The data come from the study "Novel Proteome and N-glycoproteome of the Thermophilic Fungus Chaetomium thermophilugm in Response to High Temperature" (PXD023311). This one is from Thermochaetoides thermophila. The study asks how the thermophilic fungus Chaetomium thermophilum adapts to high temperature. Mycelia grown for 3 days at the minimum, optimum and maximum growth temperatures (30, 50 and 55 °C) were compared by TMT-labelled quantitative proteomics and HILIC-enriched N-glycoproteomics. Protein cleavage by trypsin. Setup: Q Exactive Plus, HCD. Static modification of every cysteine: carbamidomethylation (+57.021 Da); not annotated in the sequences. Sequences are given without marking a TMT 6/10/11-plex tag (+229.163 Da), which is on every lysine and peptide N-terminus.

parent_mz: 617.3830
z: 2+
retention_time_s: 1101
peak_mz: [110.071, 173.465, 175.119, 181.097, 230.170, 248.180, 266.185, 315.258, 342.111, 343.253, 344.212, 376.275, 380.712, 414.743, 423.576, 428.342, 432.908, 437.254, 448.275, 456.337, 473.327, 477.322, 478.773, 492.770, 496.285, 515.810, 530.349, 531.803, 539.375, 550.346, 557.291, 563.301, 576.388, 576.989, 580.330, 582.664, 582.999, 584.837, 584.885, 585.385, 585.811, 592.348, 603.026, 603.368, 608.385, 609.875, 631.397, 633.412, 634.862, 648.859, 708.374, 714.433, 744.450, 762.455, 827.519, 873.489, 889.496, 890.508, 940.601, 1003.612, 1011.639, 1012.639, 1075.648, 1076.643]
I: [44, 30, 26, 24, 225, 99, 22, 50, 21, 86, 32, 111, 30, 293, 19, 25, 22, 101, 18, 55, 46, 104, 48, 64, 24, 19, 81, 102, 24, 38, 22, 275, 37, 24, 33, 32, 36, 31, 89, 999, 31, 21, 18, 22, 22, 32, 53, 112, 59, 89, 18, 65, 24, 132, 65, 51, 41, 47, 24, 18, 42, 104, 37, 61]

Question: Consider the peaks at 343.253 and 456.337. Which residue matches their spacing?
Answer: Observed 113.084, residue mass 113.084, matched to leucine or isoleucine (L/I).

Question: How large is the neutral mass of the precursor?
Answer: Evaluating 2 × (m/z − 1.00728) gives 1232.751 Da.

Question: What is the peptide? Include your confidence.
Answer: LLM(+15.99)TGPK (near certain)

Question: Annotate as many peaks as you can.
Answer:
m/z 376.275: y1
m/z 473.327: y2
m/z 530.349: y3
m/z 631.397: y4
m/z 343.253: b1
m/z 456.337: b2
m/z 603.368: b3
m/z 714.433: y5-CH4SO
m/z 380.712: y5-H2O++
m/z 827.519: y6-CH4SO
m/z 437.254: y6-H2O++
m/z 539.375: b3-CH4SO
m/z 315.258: a1
m/z 428.342: a2
m/z 585.385: precursor-CH4SO++
m/z 608.385: precursor-H2O++
m/z 230.170: tag ion